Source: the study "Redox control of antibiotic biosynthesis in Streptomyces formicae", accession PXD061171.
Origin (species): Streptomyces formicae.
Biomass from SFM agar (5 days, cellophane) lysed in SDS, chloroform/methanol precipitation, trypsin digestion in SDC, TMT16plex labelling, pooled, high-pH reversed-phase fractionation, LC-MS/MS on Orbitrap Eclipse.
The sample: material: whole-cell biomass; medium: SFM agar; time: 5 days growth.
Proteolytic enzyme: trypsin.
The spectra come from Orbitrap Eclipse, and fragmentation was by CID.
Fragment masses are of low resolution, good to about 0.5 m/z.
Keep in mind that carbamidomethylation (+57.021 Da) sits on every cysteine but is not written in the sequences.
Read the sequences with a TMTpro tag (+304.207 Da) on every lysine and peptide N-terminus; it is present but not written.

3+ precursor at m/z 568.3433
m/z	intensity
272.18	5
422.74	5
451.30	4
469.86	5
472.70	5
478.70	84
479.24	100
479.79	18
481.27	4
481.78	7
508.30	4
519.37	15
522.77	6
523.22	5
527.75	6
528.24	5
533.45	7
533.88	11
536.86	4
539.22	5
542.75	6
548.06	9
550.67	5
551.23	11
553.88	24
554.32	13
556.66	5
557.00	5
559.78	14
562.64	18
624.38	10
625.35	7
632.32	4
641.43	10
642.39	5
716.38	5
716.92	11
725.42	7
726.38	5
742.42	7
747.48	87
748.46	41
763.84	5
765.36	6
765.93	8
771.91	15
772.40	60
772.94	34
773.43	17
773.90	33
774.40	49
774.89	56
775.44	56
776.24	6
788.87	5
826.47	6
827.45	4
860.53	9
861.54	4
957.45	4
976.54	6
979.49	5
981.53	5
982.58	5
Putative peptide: TIIDITTGGVRPR
Match confidence: 99%
Formula: C68[13C]7H132N20[15N]2O22 | Precursor error: +1.1 ppm | Explained intensity: 32% | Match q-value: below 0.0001 | Neutral mass: 1702.008 Da | Order taken from the database: T1-I2, G8-R11, P12-R13
Peak labels: y9++ (479.24), b4 (747.48), b4 isotope (748.46), precursor-H2O+++ (562.64), b2 (519.37), b11++ (716.92), y6 (641.43), y6-NH3 (624.38), b5 (860.53), y7 (742.42), y2 (272.18), y6 isotope (642.39), b3 (632.32), b5 isotope (861.54)